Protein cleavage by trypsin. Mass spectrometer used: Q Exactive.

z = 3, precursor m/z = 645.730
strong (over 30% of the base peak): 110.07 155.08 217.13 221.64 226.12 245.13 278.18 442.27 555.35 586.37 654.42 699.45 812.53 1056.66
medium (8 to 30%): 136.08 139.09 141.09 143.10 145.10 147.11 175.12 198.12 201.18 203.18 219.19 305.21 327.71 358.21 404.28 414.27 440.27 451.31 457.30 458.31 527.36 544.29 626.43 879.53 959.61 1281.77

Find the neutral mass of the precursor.
First m/z − 1.00728, then × 3: 1934.168 Da.

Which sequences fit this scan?
[iTRAQ8plex]-HLVPGAPFLLQALVR (prob. 99%)

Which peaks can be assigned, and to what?
110.07 (imm(H)), 155.08 (internal PG), 175.12 (y1), 217.13 (internal PF-CO), 221.64 (b1++), 226.12 (internal PGA), 245.13 (internal PF), 278.18 (b2++), 327.71 (b3++), 358.21 (internal PFL), 414.27 (a1), 440.27 (b6++), 442.27 (b1), 458.31 (y4), 527.36 (a2), 555.35 (b2), 586.37 (y5), 626.43 (a3), 654.42 (b3), 699.45 (y6), 812.53 (y7), 879.53 (b6), 959.61 (y8), 1056.66 (y9), 1281.77 (y12)

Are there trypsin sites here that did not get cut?
None present.

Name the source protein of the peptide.
Complement C4-A (C4A, P0C0L4), residues 377 to 391; the same sequence is also encoded elsewhere (other genes: 1).

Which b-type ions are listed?
b1, b2, b3 and b6.